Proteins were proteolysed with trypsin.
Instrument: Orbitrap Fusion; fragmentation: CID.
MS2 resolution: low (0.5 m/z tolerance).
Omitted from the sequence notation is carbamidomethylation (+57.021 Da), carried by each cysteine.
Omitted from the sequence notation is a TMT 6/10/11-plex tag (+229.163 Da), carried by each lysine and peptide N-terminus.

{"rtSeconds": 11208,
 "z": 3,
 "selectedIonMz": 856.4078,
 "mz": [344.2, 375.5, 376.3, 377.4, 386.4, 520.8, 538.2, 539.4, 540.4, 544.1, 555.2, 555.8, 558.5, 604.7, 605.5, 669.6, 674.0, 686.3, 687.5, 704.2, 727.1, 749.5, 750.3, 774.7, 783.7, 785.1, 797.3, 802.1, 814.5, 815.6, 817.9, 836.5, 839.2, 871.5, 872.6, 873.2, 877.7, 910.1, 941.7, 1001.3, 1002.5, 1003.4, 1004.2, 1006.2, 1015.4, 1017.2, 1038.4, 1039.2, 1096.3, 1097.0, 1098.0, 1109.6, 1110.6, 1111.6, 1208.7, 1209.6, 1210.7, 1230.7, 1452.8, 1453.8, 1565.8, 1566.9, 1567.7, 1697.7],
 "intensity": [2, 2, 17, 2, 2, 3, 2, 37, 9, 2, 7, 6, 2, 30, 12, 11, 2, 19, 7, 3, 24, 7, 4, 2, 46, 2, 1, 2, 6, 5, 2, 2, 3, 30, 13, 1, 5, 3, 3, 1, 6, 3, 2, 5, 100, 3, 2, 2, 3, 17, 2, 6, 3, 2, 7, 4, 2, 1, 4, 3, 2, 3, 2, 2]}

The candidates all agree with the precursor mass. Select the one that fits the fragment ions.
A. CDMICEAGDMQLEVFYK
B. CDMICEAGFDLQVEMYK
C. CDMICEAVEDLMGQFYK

Result: C, CDMICEAVEDLMGQFYK. How many b and y ions does each candidate match? 9 for A, 6 for B and 16 for C.

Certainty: near certain
What each peak is:
m/z 376.3: y1
m/z 377.4: y1 M+1
m/z 539.4: y2
m/z 540.4: y2 M+1
m/z 558.5: y7^2
m/z 604.7: b8^2
m/z 669.6: b9^2
m/z 686.3: y3
m/z 687.5: y3 M+1
m/z 727.1: b10^2
m/z 749.5: b4
m/z 750.3: b4 M+1
m/z 783.7: b11^2
m/z 814.5: y4
m/z 871.5: y5
m/z 872.6: y5 M+1
m/z 877.7: b13^2
m/z 910.1: y13^2
m/z 941.7: b14^2
m/z 1002.5: y6
m/z 1003.4: y6 M+1
m/z 1015.4: b15^2
m/z 1038.4: b6
m/z 1039.2: b6 M+1
m/z 1109.6: b7
m/z 1110.6: b7 M+1
m/z 1208.7: b8
m/z 1209.6: b8 M+1
m/z 1230.7: y8
m/z 1452.8: b10
m/z 1453.8: b10 M+1
m/z 1565.8: b11